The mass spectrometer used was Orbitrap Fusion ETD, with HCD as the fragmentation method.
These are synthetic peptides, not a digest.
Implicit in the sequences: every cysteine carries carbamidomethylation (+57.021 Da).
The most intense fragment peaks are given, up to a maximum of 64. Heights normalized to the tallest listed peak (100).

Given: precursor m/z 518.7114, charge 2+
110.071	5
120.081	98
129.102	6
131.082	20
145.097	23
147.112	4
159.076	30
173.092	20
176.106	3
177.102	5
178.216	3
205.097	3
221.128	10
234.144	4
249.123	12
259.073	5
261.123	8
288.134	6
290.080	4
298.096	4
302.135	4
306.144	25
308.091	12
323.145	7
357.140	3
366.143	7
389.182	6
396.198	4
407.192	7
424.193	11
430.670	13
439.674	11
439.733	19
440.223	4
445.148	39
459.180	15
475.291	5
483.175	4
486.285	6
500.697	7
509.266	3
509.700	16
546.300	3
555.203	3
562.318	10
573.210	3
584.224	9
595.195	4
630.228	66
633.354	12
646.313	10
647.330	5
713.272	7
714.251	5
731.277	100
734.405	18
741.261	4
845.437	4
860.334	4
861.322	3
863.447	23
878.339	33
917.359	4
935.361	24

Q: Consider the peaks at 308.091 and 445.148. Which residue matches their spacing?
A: Gap 137.057: histidine (H), residue mass 137.059.

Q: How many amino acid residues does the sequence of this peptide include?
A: Number of residues: 9.

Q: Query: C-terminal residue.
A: Glutamate, symbol E.

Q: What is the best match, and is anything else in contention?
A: TGFTGQHCE
How sure: very strong, 99%

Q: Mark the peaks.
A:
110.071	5 [H immonium]
120.081	98 [F immonium]
129.102	6 [none]
131.082	20 [a2]
145.097	23 [none]
147.112	4 [none]
159.076	30 [b2]
173.092	20 [none]
176.106	3 [none]
177.102	5 [int GF-CO]
178.216	3 [none]
205.097	3 [int GF]
221.128	10 [int FT-CO]
234.144	4 [none]
249.123	12 [int FT]
259.073	5 [none]
261.123	8 [none]
288.134	6 [b3-H2O]
290.080	4 [y2-H2O]
298.096	4 [int HC]
302.135	4 [none]
306.144	25 [b3]
308.091	12 [y2]
323.145	7 [int GQH]
357.140	3 [y6-H2O++]
366.143	7 [y6++]
389.182	6 [b4-H2O]
396.198	4 [none]
407.192	7 [b4]
424.193	11 [int TGQH]
430.670	13 [y7-H2O++]
439.674	11 [y7++]
439.733	19 [none]
440.223	4 [none]
445.148	39 [y3]
459.180	15 [y8-H2O++]
475.291	5 [none]
483.175	4 [int GQHC]
486.285	6 [none]
500.697	7 [none]
509.266	3 [none]
509.700	16 [precursor-H2O++]
546.300	3 [none]
555.203	3 [y4-H2O]
562.318	10 [none]
573.210	3 [y4]
584.224	9 [none]
595.195	4 [none]
630.228	66 [y5]
633.354	12 [none]
646.313	10 [none]
647.330	5 [none]
713.272	7 [y6-H2O]
714.251	5 [y6-NH3]
731.277	100 [y6]
734.405	18 [none]
741.261	4 [none]
845.437	4 [none]
860.334	4 [y7-H2O]
861.322	3 [y7-NH3]
863.447	23 [none]
878.339	33 [y7]
917.359	4 [y8-H2O]
935.361	24 [y8]